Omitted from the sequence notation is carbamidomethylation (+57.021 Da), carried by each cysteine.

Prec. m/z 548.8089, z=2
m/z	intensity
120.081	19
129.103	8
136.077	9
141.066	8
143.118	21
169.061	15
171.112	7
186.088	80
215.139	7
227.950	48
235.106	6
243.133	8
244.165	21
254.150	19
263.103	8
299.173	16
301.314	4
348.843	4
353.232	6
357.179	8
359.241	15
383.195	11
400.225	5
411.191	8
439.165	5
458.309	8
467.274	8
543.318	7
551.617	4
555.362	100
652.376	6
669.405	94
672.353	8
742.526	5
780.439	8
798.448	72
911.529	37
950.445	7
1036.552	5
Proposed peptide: ANLENPVRLA (confidence 99%)
Modified residues: none
Molecular formula: C47H81N15O15
Explained intensity: 67%
Backbone bonds with an ion: 6 of 9
Order not fixed by the main ion series: A1-N2, R8-A10
Fragment matches: b2-NH3 at 169.06, b2 at 186.09, int. LE-CO at 215.14, int. LE at 243.13, b3 at 299.17, int. PVR at 353.23, int. NLE at 357.18, y3 at 359.24, b4-NH3 at 411.19, y4 at 458.31, int. NPVR at 467.27, y5 at 555.36, y6-NH3 at 652.38, y6 at 669.41, y7-H2O at 780.44, y7 at 798.45, y8 at 911.53

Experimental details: Organisms in this study: Mus musculus and Heterocephalus glaber. Experimental condition: extract: in-gel tryptic digest. Proteins were cut into peptides with trypsin. MS instrument: Orbitrap Exploris 480 | fragmentation: HCD.